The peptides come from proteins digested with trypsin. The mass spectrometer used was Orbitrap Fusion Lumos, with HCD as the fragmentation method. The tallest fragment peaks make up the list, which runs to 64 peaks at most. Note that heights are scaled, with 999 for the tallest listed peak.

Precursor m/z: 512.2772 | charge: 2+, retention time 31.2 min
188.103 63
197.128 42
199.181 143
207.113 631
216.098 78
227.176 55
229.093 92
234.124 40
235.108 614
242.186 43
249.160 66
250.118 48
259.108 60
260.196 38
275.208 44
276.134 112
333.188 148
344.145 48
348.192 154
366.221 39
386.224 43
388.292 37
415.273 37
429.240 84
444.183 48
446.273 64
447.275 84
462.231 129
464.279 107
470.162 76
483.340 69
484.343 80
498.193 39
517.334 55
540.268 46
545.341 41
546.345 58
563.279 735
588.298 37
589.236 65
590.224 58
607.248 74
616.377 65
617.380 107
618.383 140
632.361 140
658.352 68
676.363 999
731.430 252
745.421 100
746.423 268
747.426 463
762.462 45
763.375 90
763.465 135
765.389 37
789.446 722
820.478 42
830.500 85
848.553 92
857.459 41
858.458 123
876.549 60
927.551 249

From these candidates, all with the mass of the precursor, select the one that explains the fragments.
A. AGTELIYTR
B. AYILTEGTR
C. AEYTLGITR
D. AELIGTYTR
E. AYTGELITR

B: AYILTEGTR. b and y ions matched in the spectrum: 0 for A, 7 for B, 1 for C, 1 for D and 2 for E.

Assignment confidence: almost certain
Peak labels: [(333.188, "y(3)"), (462.231, "y(4)"), (563.279, "y(5)"), (676.363, "y(6)"), (789.446, "y(7)"), (235.108, "b(2)"), (348.192, "b(3)"), (658.352, "y(6)-H2O"), (386.224, "y(7)-H2O 2+"), (207.113, "a(2)"), (199.181, "int(IL-CO)"), (227.176, "int(IL)")]
Likely interfering peptide: FQEAVASLR [z=2] - b(2) 276.134, y(4) 446.273, y(5) 545.341, y(6) 616.377, y(7) 745.421